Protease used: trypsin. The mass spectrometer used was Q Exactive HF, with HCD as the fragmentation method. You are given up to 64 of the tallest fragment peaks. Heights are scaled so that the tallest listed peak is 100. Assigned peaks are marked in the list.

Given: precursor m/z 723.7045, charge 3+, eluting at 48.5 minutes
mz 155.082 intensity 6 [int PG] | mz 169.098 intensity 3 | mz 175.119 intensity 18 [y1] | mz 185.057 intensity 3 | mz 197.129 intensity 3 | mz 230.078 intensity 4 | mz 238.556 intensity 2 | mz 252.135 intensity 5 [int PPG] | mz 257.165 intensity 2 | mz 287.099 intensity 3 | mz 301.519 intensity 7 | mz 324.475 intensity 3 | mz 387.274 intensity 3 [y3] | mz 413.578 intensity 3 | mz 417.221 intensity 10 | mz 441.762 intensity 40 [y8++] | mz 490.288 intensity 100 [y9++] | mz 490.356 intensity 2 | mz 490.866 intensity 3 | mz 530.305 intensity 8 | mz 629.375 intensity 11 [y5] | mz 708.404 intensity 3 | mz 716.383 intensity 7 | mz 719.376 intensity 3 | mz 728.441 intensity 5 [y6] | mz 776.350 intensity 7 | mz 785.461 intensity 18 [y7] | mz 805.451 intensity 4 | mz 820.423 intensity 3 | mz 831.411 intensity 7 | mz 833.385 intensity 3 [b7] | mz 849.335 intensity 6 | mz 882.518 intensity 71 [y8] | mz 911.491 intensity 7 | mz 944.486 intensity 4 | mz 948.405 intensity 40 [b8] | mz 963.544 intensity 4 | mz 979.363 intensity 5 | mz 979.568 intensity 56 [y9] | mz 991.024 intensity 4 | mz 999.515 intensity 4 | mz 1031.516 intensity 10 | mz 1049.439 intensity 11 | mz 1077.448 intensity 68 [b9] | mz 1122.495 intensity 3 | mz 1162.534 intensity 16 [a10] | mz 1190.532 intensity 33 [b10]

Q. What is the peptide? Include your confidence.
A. VFDREEGDELPPGVNQLVR, 0.99

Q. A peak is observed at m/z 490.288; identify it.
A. Identity of m/z 490.288: y9++ - the last 9 residues (PPGVNQLVR), charge 2+.

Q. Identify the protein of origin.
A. DNA-directed RNA polymerase subunit beta (rpoB, A0ABY6IC83), residues 838 to 856.

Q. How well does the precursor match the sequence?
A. Theoretical m/z = 723.7027, thus error = +2.5 ppm.

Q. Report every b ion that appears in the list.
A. b7, b8, b9 and b10.